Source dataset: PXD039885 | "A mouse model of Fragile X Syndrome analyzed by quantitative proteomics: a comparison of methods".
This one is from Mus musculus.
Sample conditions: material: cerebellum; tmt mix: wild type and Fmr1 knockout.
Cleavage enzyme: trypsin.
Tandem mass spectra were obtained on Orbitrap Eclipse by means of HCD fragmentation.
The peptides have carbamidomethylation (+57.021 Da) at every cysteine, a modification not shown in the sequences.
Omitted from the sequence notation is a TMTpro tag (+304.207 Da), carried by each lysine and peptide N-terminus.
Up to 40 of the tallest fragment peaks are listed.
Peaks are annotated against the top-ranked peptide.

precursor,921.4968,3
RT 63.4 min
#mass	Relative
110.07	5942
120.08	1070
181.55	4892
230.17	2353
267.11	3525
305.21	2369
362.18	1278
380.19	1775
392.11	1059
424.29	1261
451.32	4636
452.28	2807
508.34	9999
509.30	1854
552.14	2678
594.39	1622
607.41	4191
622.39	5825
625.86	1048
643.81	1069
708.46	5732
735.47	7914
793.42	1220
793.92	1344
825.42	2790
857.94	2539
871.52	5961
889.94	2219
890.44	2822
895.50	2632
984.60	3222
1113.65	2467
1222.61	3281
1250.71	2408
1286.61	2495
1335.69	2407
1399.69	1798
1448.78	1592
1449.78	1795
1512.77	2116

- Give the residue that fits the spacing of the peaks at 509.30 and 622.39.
  The gap is 113.09, which matches leucine or isoleucine (L/I), residue mass 113.08.

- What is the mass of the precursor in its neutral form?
  Result 2761.469 Da; calc: (m/z − 1.00728) × 3.

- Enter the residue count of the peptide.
  Length: 18 residues.

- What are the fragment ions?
  imm H	110.07
imm F	120.08
internal HE	267.11
cleaved tag	305.21
internal IHE-18	362.18
internal IHE	380.19
internal M(ox)ED	392.11
a1	424.29
y1	451.32
b1	452.28
y2	508.34
b2	509.30
internal CM(ox)ED	552.14
a3	594.39
y3	607.41
b3	622.39
y8(2+)	625.86
y4	708.46
b4	735.47
b11(2+)	825.42
y5	871.52
b12(2+)	889.94
b12(2+)+i	890.44
b5	895.50
y6	984.60
y7	1113.65
b8-64	1222.61
y8	1250.71
b8	1286.61
b9-64	1335.69
b9	1399.69
b10-64	1448.78
b10-64+i	1449.78
b10	1512.77

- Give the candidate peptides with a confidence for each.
  FGIICM(ox)EDLIHEIYTVGK
Reliability: near certain

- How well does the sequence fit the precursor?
  Error +0.2 ppm vs. calculated m/z 921.4966.

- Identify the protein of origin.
  Large ribosomal subunit protein uL30 (Rpl7, P14148), residues 204 to 221.

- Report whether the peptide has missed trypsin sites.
  It has none.

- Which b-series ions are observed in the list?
  b1, b2, b3, b4, b5, b8, b9, b10, b11 and b12.